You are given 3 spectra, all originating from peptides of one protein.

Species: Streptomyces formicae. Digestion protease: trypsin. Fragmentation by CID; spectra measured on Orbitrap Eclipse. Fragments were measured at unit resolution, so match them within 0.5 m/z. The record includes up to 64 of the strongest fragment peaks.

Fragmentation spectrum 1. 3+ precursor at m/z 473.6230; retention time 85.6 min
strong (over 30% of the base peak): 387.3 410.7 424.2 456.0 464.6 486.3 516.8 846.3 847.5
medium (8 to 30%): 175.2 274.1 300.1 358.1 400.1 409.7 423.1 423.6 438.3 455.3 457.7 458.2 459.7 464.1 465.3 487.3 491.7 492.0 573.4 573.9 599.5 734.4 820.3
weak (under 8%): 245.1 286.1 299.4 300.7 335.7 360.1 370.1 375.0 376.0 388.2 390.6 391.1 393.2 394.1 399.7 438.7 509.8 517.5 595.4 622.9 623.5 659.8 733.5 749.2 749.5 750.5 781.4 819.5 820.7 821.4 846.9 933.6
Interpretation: (tmtpro)-SLDEALVLVR
Confidence: high
What each peak is: 175.2 y1; 274.1 y2; 300.1 y5++; 335.7 y6++; 387.3 y3; 388.2 y3 13C; 400.1 y7++; 410.7 b5++; 457.7 y8++; 486.3 y4; 516.8 b7++; 573.4 b8++; 599.5 y5; 622.9 b9++; 749.5 b4; 750.5 b4 13C; 820.3 b5; 933.6 b6

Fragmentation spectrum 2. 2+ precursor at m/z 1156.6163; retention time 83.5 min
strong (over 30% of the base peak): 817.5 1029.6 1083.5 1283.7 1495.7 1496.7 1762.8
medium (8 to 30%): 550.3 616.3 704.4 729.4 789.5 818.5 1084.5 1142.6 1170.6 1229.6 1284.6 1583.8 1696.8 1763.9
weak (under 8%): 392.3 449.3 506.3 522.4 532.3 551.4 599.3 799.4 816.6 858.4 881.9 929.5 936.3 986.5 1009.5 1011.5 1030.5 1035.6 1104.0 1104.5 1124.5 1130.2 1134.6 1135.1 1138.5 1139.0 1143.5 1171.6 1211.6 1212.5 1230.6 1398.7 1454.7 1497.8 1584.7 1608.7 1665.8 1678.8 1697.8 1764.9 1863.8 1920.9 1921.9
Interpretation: (tmtpro)-SGTPGLPDLSPGAELPAC(cam)LR
Confidence: high
What each peak is: 392.3 b1; 449.3 b2; 522.4 a3; 532.3 b3-H2O; 550.3 b3; 551.4 b3 13C; 599.3 y5-NH3; 616.3 y5; 704.4 b5; 729.4 y6; 789.5 a6; 799.4 b6-H2O; 817.5 b6; 818.5 b6 13C; 858.4 y7; 881.9 y17++; 929.5 y8; 986.5 y9; 1011.5 b8-H2O; 1029.6 b8; 1030.5 b8 13C; 1083.5 y10; 1084.5 y10 13C; 1124.5 b9-H2O; 1142.6 b9; 1143.5 b9 13C; 1170.6 y11; 1171.6 y11 13C; 1211.6 b10-H2O; 1212.5 b10-H2O 13C; 1229.6 b10; 1230.6 b10 13C; 1283.7 y12; 1284.6 y12 13C; 1398.7 y13; 1454.7 b13; 1495.7 y14; 1496.7 y14 13C; 1583.8 b14; 1584.7 b14 13C; 1608.7 y15; 1665.8 y16; 1678.8 b15-H2O; 1696.8 b15; 1697.8 b15 13C; 1762.8 y17; 1763.9 y17 13C; 1863.8 y18; 1920.9 y19; 1921.9 y19 13C

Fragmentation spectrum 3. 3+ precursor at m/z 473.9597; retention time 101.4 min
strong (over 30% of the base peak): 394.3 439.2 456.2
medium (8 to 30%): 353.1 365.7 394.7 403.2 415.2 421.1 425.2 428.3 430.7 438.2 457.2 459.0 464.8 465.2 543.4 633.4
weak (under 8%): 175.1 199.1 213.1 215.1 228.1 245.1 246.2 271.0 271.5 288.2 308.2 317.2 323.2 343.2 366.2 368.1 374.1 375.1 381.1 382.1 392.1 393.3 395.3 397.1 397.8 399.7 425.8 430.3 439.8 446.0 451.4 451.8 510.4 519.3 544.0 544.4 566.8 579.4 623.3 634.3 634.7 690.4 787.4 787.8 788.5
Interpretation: (tmtpro)-TLNPFAALLR
Confidence: high
What each peak is: 175.1 y1; 288.2 y2; 365.7 b4++; 394.3 y7++; 439.2 b5++; 519.3 b2; 543.4 y5; 633.4 b3; 634.3 b3 13C; 690.4 y6; 787.4 y7

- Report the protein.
  Exoenzymes regulatory protein AepA in lipid-linked oligosaccharide synthesis cluster (KY5_1166c, A0A291Q3Y6).

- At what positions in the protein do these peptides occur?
  SLDEALVLVR (103-112), TLNPFAALLR (417-426), SGTPGLPDLSPGAELPACLR (520-539).

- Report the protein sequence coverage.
  40 of 553 residues; coverage 7%.